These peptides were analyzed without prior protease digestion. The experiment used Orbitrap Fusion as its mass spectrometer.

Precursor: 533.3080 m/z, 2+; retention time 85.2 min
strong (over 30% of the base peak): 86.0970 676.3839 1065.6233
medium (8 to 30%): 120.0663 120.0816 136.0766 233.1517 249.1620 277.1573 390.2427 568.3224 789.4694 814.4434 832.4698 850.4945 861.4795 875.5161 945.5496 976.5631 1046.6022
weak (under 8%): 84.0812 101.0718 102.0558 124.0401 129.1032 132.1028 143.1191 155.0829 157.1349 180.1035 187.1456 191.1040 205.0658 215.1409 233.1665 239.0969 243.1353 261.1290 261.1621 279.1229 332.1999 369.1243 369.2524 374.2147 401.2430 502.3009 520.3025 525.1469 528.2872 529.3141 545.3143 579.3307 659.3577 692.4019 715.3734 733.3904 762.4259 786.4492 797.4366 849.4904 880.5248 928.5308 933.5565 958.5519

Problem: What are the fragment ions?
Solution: y2 +TA (191.1040) | y4 +PL (401.2430) | y7 +PPP (692.4019) | b2 +LM[Oxidation] (261.1290) | b3 +L (374.2147) | b5 +PP (568.3224) | b7 +PP (762.4259) | b8 +L (875.5161) | b9 +T (976.5631) | b9-H2O (958.5519) | imm L/I (86.0970)

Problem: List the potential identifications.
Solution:
#1 LM[Oxidation]LPPPPLTA (confidence 99%)

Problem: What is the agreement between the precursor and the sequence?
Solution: The m/z calculates to 533.3043, so the error is +7.0 ppm.

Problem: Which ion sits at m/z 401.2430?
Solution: The ion at m/z 401.2430 is y4, corresponding to the last 4 residues (PLTA), charge 1+.

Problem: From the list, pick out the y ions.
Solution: y2, y4 and y7.

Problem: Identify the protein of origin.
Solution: DNA ligase 1 (LIG1, P18858), residues 392 to 401.